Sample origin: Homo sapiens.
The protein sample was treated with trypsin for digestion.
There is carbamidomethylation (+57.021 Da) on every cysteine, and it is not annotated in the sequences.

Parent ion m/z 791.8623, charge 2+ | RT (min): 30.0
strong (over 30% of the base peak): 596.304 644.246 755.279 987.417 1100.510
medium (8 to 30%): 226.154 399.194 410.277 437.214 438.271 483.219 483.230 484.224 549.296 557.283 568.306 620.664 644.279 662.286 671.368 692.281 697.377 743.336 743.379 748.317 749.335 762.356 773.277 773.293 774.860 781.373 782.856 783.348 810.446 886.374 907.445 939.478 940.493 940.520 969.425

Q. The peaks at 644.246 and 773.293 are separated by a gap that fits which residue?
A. Observed 129.047, residue mass 129.043, matched to glutamate (E).

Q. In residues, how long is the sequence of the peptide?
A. The peptide is 12 residues long.

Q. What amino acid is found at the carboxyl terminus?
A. R (arginine).

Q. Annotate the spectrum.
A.
483.22: b4
596.30: b5
644.25: y4
743.34: y11 2+
755.28: y5-H2O
773.29: y5
782.86: precursor-H2O 2+
783.35: precursor-NH3 2+
810.45: b7
886.37: y6
939.48: b8
969.43: y7-H2O
987.42: y7
1100.51: y8

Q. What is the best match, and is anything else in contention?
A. PQEQLTLEPY(ph)ER (confidence 99%)

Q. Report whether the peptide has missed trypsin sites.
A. No missed sites.